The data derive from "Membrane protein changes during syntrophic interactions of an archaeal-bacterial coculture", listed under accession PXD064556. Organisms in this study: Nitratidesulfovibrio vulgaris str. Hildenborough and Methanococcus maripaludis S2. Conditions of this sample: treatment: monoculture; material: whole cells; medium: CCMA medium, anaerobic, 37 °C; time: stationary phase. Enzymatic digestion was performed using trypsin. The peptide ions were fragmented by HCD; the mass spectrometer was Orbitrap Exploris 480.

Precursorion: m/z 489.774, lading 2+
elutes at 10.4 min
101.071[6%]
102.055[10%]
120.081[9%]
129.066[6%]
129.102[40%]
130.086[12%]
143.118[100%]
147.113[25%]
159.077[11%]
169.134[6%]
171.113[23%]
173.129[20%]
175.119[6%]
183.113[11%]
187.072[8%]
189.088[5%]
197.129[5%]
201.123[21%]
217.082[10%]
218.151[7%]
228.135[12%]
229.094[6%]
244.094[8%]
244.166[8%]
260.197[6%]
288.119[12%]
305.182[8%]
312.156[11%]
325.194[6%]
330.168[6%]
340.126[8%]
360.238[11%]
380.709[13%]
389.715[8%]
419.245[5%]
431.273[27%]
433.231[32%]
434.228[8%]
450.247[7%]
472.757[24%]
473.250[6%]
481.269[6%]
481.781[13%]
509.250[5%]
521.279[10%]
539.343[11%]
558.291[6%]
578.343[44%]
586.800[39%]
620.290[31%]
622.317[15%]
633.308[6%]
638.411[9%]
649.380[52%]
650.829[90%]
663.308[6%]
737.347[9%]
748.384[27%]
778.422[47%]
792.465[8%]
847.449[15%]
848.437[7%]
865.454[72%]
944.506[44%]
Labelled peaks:
y1 147.113
y3 360.238
y4 431.273
y5 578.343
y6 649.380
y6 2+ 325.194
y7 778.422
y7 2+ 389.715
y8 865.454
y8 2+ 433.231
b2 201.123
b3 330.168
y1-H2O 129.102
y1-NH3 130.086
y7-H2O 2+ 380.709
y8-H2O 847.449
b2-H2O 183.113
b3-H2O 312.156
a2 173.129
SEA internal 288.119
imm E 102.055
imm F 120.081
Best hit: ISEAFAGRK
Probability correct: 0.99
Chemical formula: C43H71N13O13
Share of listed intensity explained: 44%
Bond coverage: 7 of 8
Neutral mass: 977.533 Da
Order not shown by the fragments: G7-R8